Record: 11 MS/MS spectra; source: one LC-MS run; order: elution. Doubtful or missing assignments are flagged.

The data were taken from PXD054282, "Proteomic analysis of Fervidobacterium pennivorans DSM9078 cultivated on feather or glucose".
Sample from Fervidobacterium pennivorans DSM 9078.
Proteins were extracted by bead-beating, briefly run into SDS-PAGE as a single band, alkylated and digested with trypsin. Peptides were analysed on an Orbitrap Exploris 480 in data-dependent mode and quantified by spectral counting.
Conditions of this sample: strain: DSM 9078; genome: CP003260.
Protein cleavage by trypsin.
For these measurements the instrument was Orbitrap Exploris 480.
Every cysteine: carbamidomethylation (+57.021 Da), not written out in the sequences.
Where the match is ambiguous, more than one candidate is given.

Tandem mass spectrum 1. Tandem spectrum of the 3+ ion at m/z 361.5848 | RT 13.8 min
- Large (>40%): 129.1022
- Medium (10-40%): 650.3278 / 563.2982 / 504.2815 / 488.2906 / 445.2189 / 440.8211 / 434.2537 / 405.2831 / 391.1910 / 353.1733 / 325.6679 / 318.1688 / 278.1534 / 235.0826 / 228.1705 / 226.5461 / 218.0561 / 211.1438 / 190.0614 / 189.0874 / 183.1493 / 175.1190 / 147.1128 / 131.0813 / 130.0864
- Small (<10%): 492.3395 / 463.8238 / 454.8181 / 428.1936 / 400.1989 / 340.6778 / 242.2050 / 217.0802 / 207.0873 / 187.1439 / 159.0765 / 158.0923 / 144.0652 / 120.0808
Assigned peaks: none made
Interpretation: unassigned
Observed mass: 1081.733 Da

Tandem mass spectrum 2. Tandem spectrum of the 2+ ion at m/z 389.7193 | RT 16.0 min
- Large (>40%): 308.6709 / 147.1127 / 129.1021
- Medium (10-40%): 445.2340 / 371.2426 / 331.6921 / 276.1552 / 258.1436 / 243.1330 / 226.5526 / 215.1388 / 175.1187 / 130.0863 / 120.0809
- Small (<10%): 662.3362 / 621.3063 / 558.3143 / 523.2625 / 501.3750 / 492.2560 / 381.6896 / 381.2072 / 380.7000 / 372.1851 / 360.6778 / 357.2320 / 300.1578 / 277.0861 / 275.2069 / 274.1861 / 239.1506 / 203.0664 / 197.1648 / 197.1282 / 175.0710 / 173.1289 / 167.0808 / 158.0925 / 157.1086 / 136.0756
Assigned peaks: 175.1187 [y1]; 523.2625 [y5]; 157.1086 [y1-H2O]; 158.0925 [y1-NH3]; 662.3362 [y6-NH3]; 239.1506 [b2-NH3]; 381.2072 [p-NH3 2+]; 120.0809 [immonium F]
Interpretation: VRGFGSR - 45%
Observed mass: 777.424 Da

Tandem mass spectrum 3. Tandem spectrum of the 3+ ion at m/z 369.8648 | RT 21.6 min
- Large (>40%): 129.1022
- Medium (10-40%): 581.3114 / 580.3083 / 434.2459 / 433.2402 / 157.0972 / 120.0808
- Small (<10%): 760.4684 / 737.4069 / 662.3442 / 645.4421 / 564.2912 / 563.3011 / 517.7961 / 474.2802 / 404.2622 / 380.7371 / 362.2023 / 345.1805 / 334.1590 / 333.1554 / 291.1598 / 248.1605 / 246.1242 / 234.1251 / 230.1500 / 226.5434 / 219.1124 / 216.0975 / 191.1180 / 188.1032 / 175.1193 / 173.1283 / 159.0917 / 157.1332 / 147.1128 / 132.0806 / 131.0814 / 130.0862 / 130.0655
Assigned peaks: none made
Interpretation: no peptide assigned
Observed mass: 1106.573 Da

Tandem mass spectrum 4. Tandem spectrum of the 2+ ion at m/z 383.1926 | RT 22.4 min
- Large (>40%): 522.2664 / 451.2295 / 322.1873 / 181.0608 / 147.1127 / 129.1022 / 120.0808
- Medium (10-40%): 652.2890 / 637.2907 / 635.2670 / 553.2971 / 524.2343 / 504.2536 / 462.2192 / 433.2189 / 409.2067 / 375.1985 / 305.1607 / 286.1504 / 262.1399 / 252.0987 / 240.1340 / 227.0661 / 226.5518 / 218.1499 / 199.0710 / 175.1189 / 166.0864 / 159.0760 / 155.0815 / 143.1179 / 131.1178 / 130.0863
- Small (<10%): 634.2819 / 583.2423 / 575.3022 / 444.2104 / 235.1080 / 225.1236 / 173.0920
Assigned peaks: 147.1127 [y1]; 262.1399 [y2]; 173.0920 [b2]; 504.2536 [b5]; 129.1022 [y1-H2O]; 130.0863 [y1-NH3]; 155.0815 [b2-H2O]
Interpretation: ATMTVDK - 40%
Observed mass: 764.371 Da

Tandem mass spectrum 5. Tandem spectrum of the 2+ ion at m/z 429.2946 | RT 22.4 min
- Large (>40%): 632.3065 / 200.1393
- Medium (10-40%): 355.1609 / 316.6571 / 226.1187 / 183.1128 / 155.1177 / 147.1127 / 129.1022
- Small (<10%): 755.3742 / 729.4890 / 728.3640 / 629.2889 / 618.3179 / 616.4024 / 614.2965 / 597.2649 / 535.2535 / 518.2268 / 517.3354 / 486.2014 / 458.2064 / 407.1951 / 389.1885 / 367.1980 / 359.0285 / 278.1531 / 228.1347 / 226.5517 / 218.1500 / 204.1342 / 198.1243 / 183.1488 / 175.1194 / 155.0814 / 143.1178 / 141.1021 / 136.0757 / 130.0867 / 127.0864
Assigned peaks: 147.1127 [y1]; 517.3354 [y4]; 616.4024 [y5]; 729.4890 [y6]; 129.1022 [y1-H2O]; 130.0867 [y1-NH3]
Interpretation: KIVKELK - 80%
Observed mass: 856.575 Da

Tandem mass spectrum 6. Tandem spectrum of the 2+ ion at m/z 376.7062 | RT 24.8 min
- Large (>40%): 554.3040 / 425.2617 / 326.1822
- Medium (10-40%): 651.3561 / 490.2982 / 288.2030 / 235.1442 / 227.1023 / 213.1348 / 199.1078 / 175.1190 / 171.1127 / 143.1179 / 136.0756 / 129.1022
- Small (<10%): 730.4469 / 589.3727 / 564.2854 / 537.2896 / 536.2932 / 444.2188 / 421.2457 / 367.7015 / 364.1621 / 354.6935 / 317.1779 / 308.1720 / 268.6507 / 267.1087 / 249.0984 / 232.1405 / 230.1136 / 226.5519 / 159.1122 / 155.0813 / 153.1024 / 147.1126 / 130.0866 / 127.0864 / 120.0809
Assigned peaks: none made
Interpretation: unassigned
Observed mass: 751.398 Da

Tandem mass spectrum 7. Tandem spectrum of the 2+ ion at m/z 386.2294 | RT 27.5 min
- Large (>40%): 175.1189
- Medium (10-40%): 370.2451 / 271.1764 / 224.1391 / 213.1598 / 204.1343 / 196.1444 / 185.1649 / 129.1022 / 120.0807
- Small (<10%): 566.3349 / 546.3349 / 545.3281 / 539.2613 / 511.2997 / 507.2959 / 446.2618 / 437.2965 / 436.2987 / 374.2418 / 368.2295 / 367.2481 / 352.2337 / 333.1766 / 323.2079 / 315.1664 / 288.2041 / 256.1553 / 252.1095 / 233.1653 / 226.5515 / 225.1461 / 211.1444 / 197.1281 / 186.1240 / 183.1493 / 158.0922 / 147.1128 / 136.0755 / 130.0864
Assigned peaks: none made
Interpretation: not identified
Observed mass: 770.444 Da

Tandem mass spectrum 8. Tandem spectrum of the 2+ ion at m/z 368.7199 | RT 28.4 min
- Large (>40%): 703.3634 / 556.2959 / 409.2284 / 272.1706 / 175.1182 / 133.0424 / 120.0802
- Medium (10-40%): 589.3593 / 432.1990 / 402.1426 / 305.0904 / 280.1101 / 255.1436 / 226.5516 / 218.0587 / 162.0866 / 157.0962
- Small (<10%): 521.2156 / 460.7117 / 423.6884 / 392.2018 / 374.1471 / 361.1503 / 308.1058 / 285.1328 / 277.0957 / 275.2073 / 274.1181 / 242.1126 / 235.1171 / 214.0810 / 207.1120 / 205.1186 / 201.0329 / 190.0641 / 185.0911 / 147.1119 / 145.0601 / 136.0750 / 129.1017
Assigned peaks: none made
Interpretation: not identified
Observed mass: 735.425 Da

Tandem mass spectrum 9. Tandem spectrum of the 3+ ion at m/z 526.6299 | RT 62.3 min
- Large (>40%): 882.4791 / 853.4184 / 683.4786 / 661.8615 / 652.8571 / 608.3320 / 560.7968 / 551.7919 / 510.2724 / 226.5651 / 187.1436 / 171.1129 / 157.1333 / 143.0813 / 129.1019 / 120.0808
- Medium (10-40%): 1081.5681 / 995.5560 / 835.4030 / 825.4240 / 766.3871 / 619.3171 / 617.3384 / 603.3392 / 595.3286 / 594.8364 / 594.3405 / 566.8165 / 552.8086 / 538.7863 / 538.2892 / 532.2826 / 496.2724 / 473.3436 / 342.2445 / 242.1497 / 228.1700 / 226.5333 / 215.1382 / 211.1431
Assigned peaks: none made
Interpretation: not identified
Observed mass: 1576.868 Da

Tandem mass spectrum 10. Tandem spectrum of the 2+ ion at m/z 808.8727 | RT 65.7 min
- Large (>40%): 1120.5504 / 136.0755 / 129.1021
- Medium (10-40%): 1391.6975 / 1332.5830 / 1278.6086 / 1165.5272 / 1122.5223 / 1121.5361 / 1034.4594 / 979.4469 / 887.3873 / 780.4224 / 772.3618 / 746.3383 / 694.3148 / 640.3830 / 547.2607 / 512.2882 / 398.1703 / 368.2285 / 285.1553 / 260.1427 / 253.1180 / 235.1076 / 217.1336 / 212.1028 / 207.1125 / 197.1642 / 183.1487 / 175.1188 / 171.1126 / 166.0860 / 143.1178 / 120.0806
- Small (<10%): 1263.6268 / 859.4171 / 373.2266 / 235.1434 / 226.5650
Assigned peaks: none made
Interpretation: no reliable match
Observed mass: 1615.731 Da

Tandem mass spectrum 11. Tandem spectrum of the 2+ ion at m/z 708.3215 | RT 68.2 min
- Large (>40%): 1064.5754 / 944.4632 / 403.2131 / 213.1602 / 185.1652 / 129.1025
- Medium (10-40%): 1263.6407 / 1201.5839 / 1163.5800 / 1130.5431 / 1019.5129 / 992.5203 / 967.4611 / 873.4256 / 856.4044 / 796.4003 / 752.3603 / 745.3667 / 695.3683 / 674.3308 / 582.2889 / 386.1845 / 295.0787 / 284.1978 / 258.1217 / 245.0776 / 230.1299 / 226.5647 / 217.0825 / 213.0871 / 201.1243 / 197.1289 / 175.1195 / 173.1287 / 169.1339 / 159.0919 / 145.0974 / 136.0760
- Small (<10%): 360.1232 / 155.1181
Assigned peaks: none made
Interpretation: not identified
Observed mass: 1414.628 Da
Some peaks fit a peptide that may have been co-isolated: IVAWAQAGVDPMR, 2+, precursor 707.37. Ions: 175.1195 [y1]; 213.1602 [b2]; 284.1978 [b3]; 403.2131 [y3]; 674.3308 [y6]; 745.3667 [y7]; 873.4256 [y8]; 944.4632 [y9]; 1130.5431 [y10]; 1201.5839 [y11]